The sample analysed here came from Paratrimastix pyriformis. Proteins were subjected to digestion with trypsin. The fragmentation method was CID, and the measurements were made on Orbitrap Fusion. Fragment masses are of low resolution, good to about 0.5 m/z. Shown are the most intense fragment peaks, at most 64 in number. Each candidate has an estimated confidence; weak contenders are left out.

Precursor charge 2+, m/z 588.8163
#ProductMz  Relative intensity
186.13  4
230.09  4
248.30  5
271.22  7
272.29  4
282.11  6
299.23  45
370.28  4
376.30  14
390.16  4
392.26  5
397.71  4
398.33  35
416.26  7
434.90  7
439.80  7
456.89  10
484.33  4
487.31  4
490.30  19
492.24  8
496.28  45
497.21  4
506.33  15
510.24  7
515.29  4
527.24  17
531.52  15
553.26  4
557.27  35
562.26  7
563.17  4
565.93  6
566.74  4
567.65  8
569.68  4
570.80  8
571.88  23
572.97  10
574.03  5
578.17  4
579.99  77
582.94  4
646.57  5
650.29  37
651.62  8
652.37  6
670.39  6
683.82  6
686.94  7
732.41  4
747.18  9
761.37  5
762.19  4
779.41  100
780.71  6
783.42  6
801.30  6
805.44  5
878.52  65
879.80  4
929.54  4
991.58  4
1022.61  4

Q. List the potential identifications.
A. NALVEC(cam)NK(tmt)
Certainty: 99%

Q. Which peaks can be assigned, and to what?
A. y1 376.30, y2 490.30, y3 650.29, y4 779.41, y5 878.52, y5²⁺ 439.80, y6 991.58, y6²⁺ 496.28, b2 186.13, b3 299.23, b4 398.33, b5 527.24, b7 801.30, y4-H2O 761.37, b3-NH3 282.11, b5-NH3 510.24, b6-NH3 670.39, b7-H2O 783.42, a3 271.22, a4 370.28, precursor-H2O²⁺ 579.99

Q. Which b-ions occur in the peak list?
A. b2, b3, b4, b5 and b7.